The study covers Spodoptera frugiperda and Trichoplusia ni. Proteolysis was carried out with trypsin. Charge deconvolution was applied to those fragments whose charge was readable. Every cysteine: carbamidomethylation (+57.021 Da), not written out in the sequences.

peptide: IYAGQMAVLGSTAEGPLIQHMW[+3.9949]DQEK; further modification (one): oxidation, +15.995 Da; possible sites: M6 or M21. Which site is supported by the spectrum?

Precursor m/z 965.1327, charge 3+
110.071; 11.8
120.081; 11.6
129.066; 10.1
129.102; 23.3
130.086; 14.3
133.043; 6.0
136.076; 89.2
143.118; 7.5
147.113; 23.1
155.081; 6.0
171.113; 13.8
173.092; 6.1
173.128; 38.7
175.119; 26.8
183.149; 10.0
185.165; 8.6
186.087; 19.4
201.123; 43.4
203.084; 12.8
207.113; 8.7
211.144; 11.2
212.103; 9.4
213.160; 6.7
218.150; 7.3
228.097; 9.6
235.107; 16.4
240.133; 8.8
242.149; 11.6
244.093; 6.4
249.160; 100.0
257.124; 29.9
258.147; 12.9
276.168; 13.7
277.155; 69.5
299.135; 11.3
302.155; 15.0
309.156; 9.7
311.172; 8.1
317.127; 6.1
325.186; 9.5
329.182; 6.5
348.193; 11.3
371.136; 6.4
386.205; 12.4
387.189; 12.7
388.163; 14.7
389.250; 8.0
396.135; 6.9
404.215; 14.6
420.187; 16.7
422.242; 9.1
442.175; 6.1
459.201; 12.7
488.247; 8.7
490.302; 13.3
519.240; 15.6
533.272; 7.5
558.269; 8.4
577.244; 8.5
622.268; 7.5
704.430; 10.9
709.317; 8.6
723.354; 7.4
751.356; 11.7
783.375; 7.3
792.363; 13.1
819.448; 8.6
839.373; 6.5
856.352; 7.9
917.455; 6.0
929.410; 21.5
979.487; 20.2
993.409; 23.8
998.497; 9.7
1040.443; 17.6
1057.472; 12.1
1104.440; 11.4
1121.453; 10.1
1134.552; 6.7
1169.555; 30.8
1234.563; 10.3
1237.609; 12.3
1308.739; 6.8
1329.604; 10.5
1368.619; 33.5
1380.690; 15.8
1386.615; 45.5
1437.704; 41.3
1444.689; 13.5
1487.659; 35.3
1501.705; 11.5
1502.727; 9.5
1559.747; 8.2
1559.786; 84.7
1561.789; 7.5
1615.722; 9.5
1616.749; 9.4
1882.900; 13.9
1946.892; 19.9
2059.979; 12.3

y7 at 993.409, y11 at 1444.689 and y17 at 1946.892 can be explained by M21 but not by M6. Modification site M21, peptide IYAGQMAVLGSTAEGPLIQHM[+15.9949]W[+3.9949]DQEK.

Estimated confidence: highly likely
Peak annotations:
- H immonium, 110.071
- y1-18, 129.102
- y1-17, 130.086
- Y immonium, 136.076
- y1, 147.113
- a2, 249.160
- AGQ internal, 257.124
- y2-18, 258.147
- b2, 277.155
- MAV internal, 302.155
- GQM internal, 317.127
- b3, 348.193
- y3-18, 386.205
- y3-17, 387.189
- AGQM internal, 388.163
- y3, 404.215
- YAGQ internal, 420.187
- y4, 519.240
- b5, 533.272
- y5, 709.317
- y12^2+, 751.356
- y6, 856.352
- y7-64, 929.410
- y7, 993.409
- y8-64, 1057.472
- y8-17, 1104.440
- y9, 1234.563
- y11-64, 1380.690
- y12-64, 1437.704
- y11, 1444.689
- y12, 1501.705
- y17-64, 1882.900
- y17, 1946.892
- y18, 2059.979